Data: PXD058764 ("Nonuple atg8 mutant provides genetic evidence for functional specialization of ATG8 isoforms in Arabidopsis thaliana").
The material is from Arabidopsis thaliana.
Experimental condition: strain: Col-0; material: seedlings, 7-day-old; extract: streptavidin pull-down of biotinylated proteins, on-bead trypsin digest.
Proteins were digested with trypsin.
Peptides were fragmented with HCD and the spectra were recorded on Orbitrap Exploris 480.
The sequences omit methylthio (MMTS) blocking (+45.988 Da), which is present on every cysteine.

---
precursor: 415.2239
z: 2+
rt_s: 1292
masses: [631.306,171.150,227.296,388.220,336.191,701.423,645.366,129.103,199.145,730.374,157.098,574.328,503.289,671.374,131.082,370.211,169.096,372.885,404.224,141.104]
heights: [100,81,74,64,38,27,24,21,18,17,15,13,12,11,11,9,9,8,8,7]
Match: VVGGEPSGK, 90%
PTMs: none
Molecular formula: C35H60N10O13
Share of listed intensity explained: 57%
Precursor neutral mass: 828.433 Da
Fragment annotation: 129.103 y1-H2O | 157.098 int(VG) | 171.150 a2 | 199.145 b2 | 370.211 y4-H2O | 388.220 y4 | 631.306 y7 | 730.374 y8